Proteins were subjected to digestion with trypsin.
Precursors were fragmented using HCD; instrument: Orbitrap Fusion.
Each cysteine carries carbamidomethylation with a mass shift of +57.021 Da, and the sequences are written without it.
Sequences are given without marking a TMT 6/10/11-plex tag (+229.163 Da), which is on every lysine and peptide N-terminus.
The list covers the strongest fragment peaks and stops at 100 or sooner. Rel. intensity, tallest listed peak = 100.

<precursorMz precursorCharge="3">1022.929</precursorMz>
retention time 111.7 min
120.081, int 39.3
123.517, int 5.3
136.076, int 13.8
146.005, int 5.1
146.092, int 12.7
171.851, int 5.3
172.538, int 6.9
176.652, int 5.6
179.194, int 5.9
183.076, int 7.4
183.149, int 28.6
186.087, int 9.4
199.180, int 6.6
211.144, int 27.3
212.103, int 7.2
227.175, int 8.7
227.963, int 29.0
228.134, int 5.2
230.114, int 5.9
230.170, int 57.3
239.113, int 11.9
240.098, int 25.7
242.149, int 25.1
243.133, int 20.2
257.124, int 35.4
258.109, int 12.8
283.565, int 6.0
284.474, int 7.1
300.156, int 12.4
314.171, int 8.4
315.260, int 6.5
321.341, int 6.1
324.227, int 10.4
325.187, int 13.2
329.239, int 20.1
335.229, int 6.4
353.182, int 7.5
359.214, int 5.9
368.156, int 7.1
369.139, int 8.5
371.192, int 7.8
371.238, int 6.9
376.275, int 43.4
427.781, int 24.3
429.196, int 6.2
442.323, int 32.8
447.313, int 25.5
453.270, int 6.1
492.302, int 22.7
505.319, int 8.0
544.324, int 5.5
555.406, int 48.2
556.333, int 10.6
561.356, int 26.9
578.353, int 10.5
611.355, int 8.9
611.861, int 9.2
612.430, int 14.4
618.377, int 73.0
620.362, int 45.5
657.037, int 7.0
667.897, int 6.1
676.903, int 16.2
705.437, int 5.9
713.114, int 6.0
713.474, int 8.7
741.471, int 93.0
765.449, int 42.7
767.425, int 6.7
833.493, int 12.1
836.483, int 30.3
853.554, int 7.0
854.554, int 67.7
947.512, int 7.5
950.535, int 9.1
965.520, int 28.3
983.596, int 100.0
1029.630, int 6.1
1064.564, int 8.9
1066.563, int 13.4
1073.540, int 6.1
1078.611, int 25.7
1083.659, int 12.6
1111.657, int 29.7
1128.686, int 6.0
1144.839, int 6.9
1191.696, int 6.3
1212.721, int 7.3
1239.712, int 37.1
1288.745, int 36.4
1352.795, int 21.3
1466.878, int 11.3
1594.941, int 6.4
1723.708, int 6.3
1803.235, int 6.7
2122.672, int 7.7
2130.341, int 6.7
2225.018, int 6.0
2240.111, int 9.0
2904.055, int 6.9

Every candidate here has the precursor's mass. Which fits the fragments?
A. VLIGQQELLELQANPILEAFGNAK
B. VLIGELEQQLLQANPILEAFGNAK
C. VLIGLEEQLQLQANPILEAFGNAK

Select B (VLIGELEQQLLQANPILEAFGNAK).

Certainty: near certain
Fragment annotation: 983.60 = b7, 741.47 = b5, 618.38 = y4, 854.55 = b6, 230.17 = whole tag, 555.41 = b3, 376.28 = y1, 765.45 = y5, 120.08 = imm F, 1239.71 = b9, 1288.75 = y10, 257.12 = int. QQ, 442.32 = b2, 836.48 = y6, 1111.66 = b8, 183.15 = int. PI-CO, 965.52 = y7, 211.14 = int. PI, 561.36 = y3, 1078.61 = y8, 240.10 = int. EQ-H2O, 447.31 = y2, 242.15 = int. QL, 1352.80 = b10, 243.13 = int. EL, 329.24 = b1, 612.43 = b4, 325.19 = int. NPI, 258.11 = int. EQ, 1083.66 = a8, 300.16 = int. IGE, 324.23 = int. PIL, 186.09 = int. AN, 713.47 = a5, 227.18 = int. LI, 314.17 = int. LEA, 371.19 = int. LEQ, 353.18 = int. LEQ-H2O, 947.51 = y7-H2O, 212.10 = int. NP, 199.18 = int. LI-CO, 1191.70 = y9, 429.20 = int. GELE, 453.27 = int. PILE, 230.11 = int. EQ-CO, 544.32 = y3-NH3